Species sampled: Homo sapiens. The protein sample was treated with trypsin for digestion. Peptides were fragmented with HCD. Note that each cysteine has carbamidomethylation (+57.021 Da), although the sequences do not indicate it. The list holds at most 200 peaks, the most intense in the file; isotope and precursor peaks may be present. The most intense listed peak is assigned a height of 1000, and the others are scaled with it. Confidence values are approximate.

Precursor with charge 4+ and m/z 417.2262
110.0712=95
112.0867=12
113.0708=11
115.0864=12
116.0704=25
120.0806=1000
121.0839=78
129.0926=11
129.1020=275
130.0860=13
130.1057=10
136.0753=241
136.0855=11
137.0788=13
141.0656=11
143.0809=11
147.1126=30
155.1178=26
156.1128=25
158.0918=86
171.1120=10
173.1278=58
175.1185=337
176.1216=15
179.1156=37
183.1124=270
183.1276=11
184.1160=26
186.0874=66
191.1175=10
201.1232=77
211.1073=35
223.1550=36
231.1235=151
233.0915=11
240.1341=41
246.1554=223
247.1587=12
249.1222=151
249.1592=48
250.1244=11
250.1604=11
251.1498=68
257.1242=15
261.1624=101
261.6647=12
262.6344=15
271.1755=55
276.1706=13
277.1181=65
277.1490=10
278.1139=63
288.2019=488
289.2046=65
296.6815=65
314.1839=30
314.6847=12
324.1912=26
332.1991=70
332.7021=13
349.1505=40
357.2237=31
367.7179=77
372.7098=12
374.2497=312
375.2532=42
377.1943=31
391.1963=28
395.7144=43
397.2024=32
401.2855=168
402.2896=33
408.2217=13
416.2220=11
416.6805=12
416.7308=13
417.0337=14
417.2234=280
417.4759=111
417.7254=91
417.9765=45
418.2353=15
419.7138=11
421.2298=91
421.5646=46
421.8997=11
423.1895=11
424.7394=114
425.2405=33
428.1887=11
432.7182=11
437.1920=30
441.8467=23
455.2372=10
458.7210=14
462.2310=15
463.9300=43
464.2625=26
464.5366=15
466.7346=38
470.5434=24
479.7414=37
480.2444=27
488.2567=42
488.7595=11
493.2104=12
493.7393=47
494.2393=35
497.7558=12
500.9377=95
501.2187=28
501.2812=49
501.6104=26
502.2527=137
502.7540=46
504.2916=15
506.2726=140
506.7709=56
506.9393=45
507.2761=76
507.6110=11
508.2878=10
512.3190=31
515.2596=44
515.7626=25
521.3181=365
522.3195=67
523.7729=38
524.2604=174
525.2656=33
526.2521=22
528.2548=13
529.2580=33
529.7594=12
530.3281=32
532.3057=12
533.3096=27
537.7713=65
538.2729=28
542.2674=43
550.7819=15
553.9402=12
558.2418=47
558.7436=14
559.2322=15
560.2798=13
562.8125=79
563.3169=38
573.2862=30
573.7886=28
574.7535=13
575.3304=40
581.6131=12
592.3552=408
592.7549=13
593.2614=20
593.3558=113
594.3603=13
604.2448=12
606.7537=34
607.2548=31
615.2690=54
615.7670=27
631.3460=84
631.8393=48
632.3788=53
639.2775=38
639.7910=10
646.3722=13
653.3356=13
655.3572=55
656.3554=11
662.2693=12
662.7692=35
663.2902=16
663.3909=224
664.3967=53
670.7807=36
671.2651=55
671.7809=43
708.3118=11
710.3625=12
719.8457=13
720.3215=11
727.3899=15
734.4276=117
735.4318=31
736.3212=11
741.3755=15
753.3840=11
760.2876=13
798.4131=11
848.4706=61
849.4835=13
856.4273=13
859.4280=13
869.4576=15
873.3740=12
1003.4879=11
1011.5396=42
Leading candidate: FEKHLYNAAAFKAR, 0.99
Mods: none | Chemical formula: C78H116N22O19 | Monoisotopic mass: 1664.8787 Da | Error: -1.8 ppm | From protein: Interferon-related developmental regulator 2 (IFRD2, Q12894) | Residues: 414-427 | Species: Homo sapiens | Neutral mass: 1664.876 Da | Residues whose order the peaks leave open: none
Identified fragments: 175.1185: y1, 246.1554: y2, 374.2497: y3, 521.3181: y4, 261.1624: y4 2+, 592.3552: y5, 296.6815: y5 2+, 663.3909: y6, 332.1991: y6 2+, 734.4276: y7, 367.7179: y7 2+, 848.4706: y8, 424.7394: y8 2+, 1011.5396: y9, 506.2726: y9 2+, 562.8125: y10 2+, 631.3460: y11 2+, 421.2298: y11 3+, 463.9300: y12 3+, 506.9393: y13 3+, 277.1181: b2, 542.2674: b4, 655.3572: b5, 466.7346: b7 2+, 1003.4879: b8, 502.2527: b8 2+, 537.7713: b9 2+, 573.2862: b10 2+, 158.0918: y1-NH3, 357.2237: y3-NH3, 179.1156: y3-NH3 2+, 504.2916: y4-NH3, 575.3304: y5-NH3, 646.3722: y6-NH3, 497.7558: y9-NH3 2+, 524.2604: b4-H2O, 262.6344: b4-H2O 2+, 493.7393: b8-NH3 2+, 529.2580: b9-NH3 2+, 249.1222: a2, 417.2234: precursor 4+, 115.0864: int(AA-CO), 143.0809: int(AA), 186.0874: int(NA), 223.1550: int(HL-CO), 251.1498: int(HL), 257.1242: int(NAA), 276.1706: int(FK), 278.1139: int(YN), 349.1505: int(YNA), 391.1963: int(LYN), 462.2310: int(LYNA), 508.2878: int(EKHL), 528.2548: int(HLYN), 110.0712: imm(H), 112.0867: imm(R-NH3), 120.0806: imm(F), 136.0753: imm(Y), 121.0839: imm(F) M+1, 137.0788: imm(Y) M+1, 176.1216: y1 M+1, 247.1587: y2 M+1, 250.1244: a2 M+1, 261.6647: y4 2+ M+1, 332.7021: y6 2+ M+1, 375.2532: y3 M+1, 417.4759: precursor 4+ M+1, 417.7254: precursor 4+ M+2, 417.9765: precursor 4+ M+3, 421.5646: y11 3+ M+1, 421.8997: y11 3+ M+2, 425.2405: y8 2+ M+1, 464.2625: y12 3+ M+1, 494.2393: b8-NH3 2+ M+1, 502.7540: b8 2+ M+1, 506.7709: y9 2+ M+1, 507.2761: y13 3+ M+1, 507.6110: y13 3+ M+2, 522.3195: y4 M+1, 525.2656: b4-H2O M+1, 529.7594: b9-NH3 2+ M+1, 538.2729: b9 2+ M+1, 563.3169: y10 2+ M+1, 573.7886: b10 2+ M+1, 593.3558: y5 M+1, 594.3603: y5 M+2, 656.3554: b5 M+1, 664.3967: y6 M+1, 735.4318: y7 M+1